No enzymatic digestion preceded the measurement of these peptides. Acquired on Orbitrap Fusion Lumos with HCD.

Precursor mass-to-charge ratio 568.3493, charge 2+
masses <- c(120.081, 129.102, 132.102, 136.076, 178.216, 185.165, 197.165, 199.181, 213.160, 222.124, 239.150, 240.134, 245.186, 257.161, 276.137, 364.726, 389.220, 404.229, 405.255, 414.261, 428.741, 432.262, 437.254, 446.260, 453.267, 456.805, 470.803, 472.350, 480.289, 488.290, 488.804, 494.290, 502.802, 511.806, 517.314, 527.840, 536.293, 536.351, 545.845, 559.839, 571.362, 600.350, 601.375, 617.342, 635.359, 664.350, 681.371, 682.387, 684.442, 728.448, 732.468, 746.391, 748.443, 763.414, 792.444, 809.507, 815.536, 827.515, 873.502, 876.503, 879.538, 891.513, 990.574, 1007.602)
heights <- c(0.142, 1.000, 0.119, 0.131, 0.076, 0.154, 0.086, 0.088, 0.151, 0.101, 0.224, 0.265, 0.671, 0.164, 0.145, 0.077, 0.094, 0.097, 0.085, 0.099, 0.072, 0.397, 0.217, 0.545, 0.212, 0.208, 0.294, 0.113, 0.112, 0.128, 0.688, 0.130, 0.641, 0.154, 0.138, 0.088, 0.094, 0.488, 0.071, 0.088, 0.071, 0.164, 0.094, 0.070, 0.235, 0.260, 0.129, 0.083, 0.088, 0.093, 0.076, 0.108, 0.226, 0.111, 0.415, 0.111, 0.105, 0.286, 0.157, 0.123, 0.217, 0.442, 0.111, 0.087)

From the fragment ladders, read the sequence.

For the precursor at m/z 568.3493 in charge state 2+, the neutral mass is 1134.684 Da.

y series, C-terminal end first, starting from the mass of water plus a proton (19.018):
y1 132.102: +113.084 = L/I
y2 245.186: +113.084 = L/I
y4 472.350: +227.164 = a mass that would fit K + V
y6 732.468: +260.118 = a mass that would fit L/I + M(+15.99), or P + Y
y7 879.538: +147.070 = F
y8 1007.602: +128.064 = Q
Mass difference, last y ion to MH+: 128.09 = K

b ions in order from the N-terminus, measured from a proton (1.007):
b2 257.161: +256.154 = a mass that would fit K + Q
b3 404.229: +147.068 = F
b4 517.314: +113.085 = L/I
b5 664.350: +147.036 = M(+15.99)
b6 792.444: +128.094 = K
b7 891.513: +99.069 = V
Mass difference, last b ion to MH+ minus H2O: 226.17 = perhaps L/I + L/I

The assignment is KQFLM[Oxidation]KVLI, and calculation gives its mass as 1134.683 Da. The ladders do not distinguish L from I.

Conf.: 0.99
What each peak is: 132.10 (y_1); 245.19 (y_2); 472.35 (y_4); 732.47 (y_6); 879.54 (y_7); 1007.60 (y_8); 257.16 (b_2); 404.23 (b_3); 517.31 (b_4); 664.35 (b_5); 792.44 (b_6); 891.51 (b_7); 446.26 (b_7^2+); 502.80 (b_8^2+); 815.54 (y_7-64); 990.57 (y_8-17); 239.15 (b_2-18); 240.13 (b_2-17); 600.35 (b_5-64); 728.45 (b_6-64); 827.52 (b_7-64); 873.50 (b_7-18); 437.25 (b_7-18^2+); 494.29 (b_8-17^2+); 536.35 (parent-64^2+); 559.84 (parent-17^2+); 185.17 (int(VL-28)); 213.16 (int(VL)); 276.14 (int(QF)); 389.22 (int(QFL)); 488.29 (int(LM[Oxidation]KV)); 536.29 (int(FLM[Oxidation]K)); 120.08 (immonium F)